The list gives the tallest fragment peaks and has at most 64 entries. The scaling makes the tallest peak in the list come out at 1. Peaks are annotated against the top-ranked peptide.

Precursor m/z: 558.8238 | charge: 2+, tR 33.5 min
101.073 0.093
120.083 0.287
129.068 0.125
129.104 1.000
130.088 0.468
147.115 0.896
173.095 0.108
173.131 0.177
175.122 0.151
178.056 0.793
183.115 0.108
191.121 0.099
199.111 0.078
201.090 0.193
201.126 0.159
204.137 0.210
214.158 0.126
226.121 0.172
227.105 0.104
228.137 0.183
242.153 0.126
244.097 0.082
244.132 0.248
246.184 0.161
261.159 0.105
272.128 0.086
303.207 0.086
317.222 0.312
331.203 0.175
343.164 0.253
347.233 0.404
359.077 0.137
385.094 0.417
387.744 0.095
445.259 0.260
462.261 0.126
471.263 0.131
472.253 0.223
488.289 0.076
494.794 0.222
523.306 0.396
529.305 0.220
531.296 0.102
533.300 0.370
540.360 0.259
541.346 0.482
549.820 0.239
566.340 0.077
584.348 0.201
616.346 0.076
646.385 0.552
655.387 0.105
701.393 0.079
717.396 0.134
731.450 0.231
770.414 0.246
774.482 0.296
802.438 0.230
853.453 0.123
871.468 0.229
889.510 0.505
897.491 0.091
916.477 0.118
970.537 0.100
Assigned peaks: 147.115 -> y_1; 246.184 -> y_2; 347.233 -> y_3; 462.261 -> y_4; 533.300 -> y_5; 646.385 -> y_6; 774.482 -> y_7; 387.744 -> y_7^2; 889.510 -> y_8; 445.259 -> y_8^2; 494.794 -> y_9^2; 523.306 -> y_10^2; 129.068 -> b_2; 228.137 -> b_3; 343.164 -> b_4; 471.263 -> b_5; 584.348 -> b_6; 655.387 -> b_7; 770.414 -> b_8; 871.468 -> b_9; 970.537 -> b_10; 129.104 -> y_1-H2O; 130.088 -> y_1-NH3; 566.340 -> b_6-H2O; 853.453 -> b_9-H2O; 101.073 -> a_2; 549.820 -> precursor-H2O^2; 244.132 -> int(DK); 272.128 -> int(GVD)
Peptide: AGVDKLADTVK
P(correct): 99%
Alternative assignments: none close
Mods: none | Formula: C48H85N13O17 | Theoretical neutral mass: 1115.6186 Da | Error: +12.9 ppm | Intensity explained: 56% | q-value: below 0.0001
Likely co-fragmented peptide: VTNWQQVGGK (2+), giving 201.126 -> b_2; 204.137 -> y_2; 261.159 -> y_3; 488.289 -> y_5; 616.346 -> y_6; 916.477 -> y_8

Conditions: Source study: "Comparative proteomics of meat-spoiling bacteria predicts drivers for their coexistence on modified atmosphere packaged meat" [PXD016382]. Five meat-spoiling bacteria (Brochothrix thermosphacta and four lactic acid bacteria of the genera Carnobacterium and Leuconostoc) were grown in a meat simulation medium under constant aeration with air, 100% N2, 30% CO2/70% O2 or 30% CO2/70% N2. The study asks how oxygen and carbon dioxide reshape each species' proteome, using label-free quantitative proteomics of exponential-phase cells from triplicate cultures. Recorded for this sample: material: bacterial cells; medium: meat simulation medium; time: exponential growth phase. Digestion protease: trypsin. Recorded with HCD fragmentation (instrument: Q Exactive HF-X).